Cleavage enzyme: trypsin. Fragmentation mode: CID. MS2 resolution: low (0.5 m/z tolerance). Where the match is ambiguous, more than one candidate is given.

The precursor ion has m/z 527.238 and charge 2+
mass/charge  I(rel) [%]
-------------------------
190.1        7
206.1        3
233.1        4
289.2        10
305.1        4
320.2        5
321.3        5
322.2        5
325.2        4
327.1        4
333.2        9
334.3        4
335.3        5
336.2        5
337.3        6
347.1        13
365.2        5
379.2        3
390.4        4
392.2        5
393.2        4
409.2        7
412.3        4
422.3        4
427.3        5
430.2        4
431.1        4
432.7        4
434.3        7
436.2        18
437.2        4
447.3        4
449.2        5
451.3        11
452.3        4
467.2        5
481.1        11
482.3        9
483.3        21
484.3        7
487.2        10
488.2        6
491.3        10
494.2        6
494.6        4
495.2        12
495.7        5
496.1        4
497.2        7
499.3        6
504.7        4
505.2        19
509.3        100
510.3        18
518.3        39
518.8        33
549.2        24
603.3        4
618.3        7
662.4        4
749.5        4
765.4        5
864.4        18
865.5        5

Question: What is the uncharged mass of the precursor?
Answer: Subtract 1.00728 from the m/z and multiply the result by 2: 1052.461 Da.

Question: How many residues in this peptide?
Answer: 8 residues long.

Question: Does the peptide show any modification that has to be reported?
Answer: Yep: acetylation on the N-terminus, oxidation on M1 and oxidation on M6.

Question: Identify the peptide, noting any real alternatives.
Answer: (ac)-M(ox)DSLLM(ox)NR - near certain, 99%

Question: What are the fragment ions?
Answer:
190.1,b1
289.2,y2
305.1,b2
392.2,b3
436.2,y3
437.2,y3 isotope
487.2,b4-H2O
505.2,b4
518.3,precursor-H2O^2
549.2,y4
618.3,b5
662.4,y5
749.5,y6
765.4,b6
864.4,y7
865.5,y7 isotope

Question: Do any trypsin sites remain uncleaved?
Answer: Count: 0.

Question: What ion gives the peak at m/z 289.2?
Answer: The m/z 289.2 peak is y2, meaning the last 2 residues (NR), charge 1+.